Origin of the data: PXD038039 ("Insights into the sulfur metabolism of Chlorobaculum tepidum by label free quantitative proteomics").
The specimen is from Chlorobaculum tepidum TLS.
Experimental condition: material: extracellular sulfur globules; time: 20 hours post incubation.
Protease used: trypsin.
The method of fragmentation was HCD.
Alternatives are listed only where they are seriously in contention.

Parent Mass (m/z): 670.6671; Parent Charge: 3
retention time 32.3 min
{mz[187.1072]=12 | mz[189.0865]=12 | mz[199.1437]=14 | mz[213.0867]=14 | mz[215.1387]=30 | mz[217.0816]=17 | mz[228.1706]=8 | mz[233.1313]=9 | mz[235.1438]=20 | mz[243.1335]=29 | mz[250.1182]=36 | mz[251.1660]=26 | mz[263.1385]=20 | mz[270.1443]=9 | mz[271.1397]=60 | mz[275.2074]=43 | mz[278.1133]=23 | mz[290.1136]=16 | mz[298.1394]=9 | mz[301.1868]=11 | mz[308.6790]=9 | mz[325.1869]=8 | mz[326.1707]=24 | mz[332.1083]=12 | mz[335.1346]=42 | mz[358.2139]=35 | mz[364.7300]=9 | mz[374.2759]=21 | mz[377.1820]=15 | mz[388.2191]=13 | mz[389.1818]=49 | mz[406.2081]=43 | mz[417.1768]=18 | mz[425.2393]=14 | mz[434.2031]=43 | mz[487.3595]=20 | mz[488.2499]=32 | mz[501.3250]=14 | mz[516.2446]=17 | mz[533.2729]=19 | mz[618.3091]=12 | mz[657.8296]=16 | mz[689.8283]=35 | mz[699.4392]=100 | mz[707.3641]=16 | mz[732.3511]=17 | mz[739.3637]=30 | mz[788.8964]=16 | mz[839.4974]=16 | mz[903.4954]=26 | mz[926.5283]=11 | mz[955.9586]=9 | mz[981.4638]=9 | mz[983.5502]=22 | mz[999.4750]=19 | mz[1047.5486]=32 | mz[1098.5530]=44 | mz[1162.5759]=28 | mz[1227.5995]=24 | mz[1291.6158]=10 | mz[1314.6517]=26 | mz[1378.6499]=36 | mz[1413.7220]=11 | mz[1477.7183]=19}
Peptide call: VGNYVVSEDGSGM[Oxidation]PDIVKK, probability 0.99
Modified residues: oxidation on M13
Monoisotopic mass: 2008.9776 Da
Precursor error: +1.0 ppm
Explained intensity: 58%
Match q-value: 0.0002
Source protein: magnesium chelatase (CT1955, H2VFJ5)
Location: 128-146
Organism: Chlorobaculum tepidum
Residues the ladder does not order: G2-N3, G10-S11, G12-M13, P14-D15
Peak labels:
ion	m/z
b3	271.14
y2	275.21
int. PDI	326.17
int. SED	332.11
int. GNY	335.13
y3	374.28
int. NYV	377.18
a4	406.21
b4-NH3	417.18
int. PDIV	425.24
b4	434.20
y4	487.36
b5-NH3	516.24
b5	533.27
y13-CH4SO++	657.83
y13++	689.83
y6	699.44
y14-CH4SO++	707.36
y14++	739.36
y15++	788.90
y8-CH4SO	839.50
y8	903.50
y9-CH4SO	926.53
y18++	955.96
y10-CH4SO	983.55
y10	1047.55
y11	1162.58
y12	1291.62
y13-CH4SO	1314.65
y13	1378.65
y14-CH4SO	1413.72
y14	1477.72